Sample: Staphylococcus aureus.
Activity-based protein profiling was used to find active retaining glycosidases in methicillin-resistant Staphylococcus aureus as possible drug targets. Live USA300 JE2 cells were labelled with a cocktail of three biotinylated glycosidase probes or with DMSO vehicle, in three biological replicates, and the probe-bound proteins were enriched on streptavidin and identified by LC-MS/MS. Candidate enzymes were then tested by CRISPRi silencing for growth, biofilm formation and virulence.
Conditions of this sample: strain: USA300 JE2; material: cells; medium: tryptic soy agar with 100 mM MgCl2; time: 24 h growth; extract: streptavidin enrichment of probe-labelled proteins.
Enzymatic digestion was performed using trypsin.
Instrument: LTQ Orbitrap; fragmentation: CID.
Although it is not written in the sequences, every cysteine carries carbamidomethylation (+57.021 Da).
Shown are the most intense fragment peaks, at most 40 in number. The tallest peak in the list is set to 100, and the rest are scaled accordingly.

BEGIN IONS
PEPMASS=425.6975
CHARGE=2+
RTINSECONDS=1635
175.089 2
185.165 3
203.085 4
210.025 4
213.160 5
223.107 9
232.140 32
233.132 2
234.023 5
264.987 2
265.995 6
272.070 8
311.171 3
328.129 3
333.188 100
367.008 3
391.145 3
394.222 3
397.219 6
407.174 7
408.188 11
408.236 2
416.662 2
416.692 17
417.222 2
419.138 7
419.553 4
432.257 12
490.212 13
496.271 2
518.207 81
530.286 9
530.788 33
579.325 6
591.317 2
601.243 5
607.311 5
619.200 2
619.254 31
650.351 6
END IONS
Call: (pyro)-QCFVTGR [98%]
Elemental formula: C36H55N11O11S
Theoretical neutral mass: 849.3803 Da
Precursor error: +0.1 ppm
Explained intensity: 69%
Protein match: Large ribosomal subunit protein bL28 (rpmB, P66152)
Taxon: Staphylococcus aureus
Measured neutral mass: 849.380 Da
Residues whose order the peaks leave open: Q1-C2, G6-R7
Ion assignments:
- 232.140: y_2+
- 272.070: b_2+
- 333.188: y_3+
- 391.145: a_3+
- 407.174: int. CFV
- 416.692: precursor-H2O++
- 419.138: b_3+
- 432.257: y_4+
- 490.212: a_4+
- 518.207: b_4+
- 579.325: y_5+
- 601.243: b_5-H2O+
- 619.254: b_5+